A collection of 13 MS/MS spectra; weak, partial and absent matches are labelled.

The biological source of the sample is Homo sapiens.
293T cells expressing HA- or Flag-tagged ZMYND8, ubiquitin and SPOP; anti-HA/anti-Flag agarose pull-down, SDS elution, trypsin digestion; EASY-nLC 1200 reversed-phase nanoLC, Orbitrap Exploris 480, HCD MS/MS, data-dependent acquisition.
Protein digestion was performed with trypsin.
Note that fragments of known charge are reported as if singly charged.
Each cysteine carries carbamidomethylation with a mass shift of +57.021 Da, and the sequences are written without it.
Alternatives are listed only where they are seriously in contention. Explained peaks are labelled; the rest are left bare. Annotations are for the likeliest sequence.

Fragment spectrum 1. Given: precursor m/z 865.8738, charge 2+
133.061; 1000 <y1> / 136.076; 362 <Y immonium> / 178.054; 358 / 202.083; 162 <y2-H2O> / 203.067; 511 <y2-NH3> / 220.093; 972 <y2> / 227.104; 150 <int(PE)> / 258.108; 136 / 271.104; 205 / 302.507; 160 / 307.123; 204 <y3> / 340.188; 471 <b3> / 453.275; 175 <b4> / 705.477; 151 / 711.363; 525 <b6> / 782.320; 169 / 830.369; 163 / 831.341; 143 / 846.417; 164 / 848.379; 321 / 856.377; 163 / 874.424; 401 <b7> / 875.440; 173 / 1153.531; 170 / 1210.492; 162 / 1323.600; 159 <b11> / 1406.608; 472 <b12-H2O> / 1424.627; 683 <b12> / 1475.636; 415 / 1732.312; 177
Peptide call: LPEIEEYYDGNTSSN [99%]
Theoretical neutral mass: 1729.7319 Da; Share of listed intensity explained: 66%

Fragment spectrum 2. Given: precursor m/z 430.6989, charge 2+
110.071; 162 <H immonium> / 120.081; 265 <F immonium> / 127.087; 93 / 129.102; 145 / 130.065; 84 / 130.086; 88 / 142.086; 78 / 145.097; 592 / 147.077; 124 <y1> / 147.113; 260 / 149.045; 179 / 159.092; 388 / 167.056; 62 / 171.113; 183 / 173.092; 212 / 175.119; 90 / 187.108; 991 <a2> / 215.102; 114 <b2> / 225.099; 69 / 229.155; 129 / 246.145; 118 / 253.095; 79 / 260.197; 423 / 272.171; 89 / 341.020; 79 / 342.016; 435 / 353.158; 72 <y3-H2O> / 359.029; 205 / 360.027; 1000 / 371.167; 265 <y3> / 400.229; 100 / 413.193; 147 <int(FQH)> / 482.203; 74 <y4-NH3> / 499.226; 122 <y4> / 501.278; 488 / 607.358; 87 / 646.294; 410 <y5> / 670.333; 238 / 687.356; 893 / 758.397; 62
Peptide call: DVFQHSQ [95%]
Theoretical neutral mass: 859.3824 Da; Share of listed intensity explained: 28%

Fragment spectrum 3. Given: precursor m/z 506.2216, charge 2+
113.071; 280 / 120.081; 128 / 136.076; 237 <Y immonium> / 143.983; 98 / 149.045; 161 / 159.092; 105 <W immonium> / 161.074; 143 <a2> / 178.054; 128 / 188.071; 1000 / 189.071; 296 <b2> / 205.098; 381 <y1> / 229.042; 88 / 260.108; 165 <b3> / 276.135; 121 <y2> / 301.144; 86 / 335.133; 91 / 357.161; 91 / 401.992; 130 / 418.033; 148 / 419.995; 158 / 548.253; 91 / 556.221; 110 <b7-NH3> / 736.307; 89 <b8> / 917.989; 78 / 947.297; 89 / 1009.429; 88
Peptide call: GMAAAGNYAW [85%]; or anything else [15%]
Theoretical neutral mass: 1010.4280 Da; Share of listed intensity explained: 36%

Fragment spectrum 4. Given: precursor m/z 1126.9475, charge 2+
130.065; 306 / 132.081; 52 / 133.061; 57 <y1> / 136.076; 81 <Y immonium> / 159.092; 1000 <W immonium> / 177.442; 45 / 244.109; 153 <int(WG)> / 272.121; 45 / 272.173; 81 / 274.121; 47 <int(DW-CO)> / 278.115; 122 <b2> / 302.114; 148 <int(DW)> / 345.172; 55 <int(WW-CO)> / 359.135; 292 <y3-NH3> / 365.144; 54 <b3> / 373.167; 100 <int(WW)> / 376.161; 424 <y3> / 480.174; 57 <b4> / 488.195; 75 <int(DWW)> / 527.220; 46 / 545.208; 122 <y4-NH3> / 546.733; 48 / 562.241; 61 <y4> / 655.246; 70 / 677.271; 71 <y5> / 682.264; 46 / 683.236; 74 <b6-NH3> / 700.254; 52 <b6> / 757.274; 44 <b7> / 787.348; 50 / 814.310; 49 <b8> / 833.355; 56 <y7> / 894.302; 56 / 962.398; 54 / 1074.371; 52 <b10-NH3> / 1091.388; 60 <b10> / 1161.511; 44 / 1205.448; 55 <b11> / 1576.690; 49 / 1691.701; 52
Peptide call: YNSDGYGGNYNSQGVDWWGN [98%]
Theoretical neutral mass: 2251.8831 Da; Share of listed intensity explained: 76%

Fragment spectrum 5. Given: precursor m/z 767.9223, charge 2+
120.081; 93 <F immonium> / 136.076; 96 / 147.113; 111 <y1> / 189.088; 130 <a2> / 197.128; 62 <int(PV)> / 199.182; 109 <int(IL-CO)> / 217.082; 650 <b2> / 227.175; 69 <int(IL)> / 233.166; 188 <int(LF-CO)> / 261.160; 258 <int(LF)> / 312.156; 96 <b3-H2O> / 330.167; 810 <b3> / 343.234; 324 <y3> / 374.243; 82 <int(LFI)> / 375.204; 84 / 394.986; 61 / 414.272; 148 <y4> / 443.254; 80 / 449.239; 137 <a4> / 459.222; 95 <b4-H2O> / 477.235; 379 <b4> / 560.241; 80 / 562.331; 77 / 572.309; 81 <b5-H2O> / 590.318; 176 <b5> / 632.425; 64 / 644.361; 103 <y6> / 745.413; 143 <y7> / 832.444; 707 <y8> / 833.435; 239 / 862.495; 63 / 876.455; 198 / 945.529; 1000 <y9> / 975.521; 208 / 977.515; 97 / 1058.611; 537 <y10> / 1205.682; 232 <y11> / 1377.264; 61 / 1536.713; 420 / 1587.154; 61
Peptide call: SELFILSTTEAPVK [99%]
Theoretical neutral mass: 1533.8290 Da; Share of listed intensity explained: 78%

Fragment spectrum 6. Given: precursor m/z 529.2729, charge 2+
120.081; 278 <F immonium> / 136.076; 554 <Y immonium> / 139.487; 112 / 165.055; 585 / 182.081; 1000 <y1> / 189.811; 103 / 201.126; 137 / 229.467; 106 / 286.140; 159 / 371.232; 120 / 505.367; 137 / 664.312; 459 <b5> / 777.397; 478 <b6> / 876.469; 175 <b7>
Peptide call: KLDCFLVY [80%]; or anything else [20%]

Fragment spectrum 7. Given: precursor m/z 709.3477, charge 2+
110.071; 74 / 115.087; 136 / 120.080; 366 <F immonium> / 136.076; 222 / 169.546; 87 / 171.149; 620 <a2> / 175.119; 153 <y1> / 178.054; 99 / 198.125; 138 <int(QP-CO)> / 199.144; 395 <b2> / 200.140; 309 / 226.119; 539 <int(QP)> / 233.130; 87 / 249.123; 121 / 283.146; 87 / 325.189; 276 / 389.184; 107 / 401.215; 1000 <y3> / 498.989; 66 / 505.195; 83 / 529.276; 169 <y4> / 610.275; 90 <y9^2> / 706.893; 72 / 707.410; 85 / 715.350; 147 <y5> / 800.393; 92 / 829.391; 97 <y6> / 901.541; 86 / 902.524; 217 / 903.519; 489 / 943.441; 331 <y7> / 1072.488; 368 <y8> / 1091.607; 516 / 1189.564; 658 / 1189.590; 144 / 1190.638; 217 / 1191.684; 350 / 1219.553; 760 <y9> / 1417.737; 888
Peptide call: VVFENNWQPER [99%]
Theoretical neutral mass: 1416.6786 Da; Share of listed intensity explained: 48%

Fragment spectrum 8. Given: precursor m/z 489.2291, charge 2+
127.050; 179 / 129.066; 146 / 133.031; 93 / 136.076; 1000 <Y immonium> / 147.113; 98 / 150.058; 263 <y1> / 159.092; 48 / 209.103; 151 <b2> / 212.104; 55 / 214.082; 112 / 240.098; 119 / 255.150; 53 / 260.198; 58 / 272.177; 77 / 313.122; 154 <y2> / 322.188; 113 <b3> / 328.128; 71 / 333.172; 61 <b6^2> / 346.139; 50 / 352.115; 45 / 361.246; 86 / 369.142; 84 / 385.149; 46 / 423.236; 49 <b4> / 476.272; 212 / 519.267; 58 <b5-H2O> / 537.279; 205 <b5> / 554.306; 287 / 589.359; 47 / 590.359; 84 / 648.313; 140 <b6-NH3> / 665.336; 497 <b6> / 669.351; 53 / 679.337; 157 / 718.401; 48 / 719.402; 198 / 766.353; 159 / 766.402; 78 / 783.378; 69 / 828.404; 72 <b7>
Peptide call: AHLTNQYM [99%]
Theoretical neutral mass: 976.4437 Da; Share of listed intensity explained: 50%

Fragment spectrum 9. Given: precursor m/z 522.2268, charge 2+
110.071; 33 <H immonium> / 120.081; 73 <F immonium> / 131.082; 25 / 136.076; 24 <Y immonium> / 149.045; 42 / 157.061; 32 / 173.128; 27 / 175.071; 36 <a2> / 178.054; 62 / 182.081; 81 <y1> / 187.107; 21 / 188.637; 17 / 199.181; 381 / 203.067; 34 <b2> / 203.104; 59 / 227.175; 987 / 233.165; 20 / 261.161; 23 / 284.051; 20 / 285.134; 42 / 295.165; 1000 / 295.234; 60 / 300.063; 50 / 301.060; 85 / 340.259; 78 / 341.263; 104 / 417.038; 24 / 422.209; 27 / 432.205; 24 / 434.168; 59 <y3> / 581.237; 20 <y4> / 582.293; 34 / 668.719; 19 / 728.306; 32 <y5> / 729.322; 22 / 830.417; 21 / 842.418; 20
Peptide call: SDLFFHDY [85%]; or anything else [15%]
Theoretical neutral mass: 1042.4396 Da; Share of listed intensity explained: 11%

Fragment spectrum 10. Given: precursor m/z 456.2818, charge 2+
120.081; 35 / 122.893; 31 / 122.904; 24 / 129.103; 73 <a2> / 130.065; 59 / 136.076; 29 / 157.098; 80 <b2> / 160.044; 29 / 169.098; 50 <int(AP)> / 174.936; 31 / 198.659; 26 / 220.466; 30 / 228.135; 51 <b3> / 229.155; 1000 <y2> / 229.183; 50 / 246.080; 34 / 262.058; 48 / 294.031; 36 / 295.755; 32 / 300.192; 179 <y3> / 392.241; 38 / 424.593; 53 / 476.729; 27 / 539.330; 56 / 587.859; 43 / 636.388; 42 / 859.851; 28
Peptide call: GVAASLLAPL [50%]; or anything else [50%]

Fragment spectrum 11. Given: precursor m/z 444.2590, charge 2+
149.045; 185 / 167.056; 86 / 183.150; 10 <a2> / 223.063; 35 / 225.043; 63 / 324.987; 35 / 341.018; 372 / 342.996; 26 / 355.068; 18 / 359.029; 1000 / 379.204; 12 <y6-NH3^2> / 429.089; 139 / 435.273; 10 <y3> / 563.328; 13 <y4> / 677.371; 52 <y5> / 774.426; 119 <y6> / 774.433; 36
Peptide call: LPNQLFR [90%]
Theoretical neutral mass: 886.5025 Da; Share of listed intensity explained: 10%

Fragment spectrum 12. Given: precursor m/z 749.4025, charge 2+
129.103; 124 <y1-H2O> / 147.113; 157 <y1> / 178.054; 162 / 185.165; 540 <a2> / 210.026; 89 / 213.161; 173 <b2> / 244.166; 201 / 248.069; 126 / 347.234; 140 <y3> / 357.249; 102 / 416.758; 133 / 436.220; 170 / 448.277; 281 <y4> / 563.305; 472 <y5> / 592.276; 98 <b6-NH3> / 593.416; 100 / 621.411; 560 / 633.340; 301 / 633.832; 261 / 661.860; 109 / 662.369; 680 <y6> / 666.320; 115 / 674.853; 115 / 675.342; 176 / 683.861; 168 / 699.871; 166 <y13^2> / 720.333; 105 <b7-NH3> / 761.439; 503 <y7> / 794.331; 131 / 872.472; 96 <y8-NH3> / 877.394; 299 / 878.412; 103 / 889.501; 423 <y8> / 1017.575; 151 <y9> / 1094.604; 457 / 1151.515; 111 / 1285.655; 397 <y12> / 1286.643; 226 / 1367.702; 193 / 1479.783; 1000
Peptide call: VLN[Ammonia-loss]GNQQVVDTSLK [35%]; or VLNGN[Ammonia-loss]QQVVDTSLK [35%]; or anything else [30%]

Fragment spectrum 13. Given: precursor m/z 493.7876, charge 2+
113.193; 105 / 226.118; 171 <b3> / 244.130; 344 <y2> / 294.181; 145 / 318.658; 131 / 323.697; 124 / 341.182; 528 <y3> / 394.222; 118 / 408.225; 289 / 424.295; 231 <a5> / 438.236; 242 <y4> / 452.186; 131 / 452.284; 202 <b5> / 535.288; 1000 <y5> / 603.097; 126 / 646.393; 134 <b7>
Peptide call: GPALLPPPPQ [99%]
Theoretical neutral mass: 985.5597 Da; Share of listed intensity explained: 71%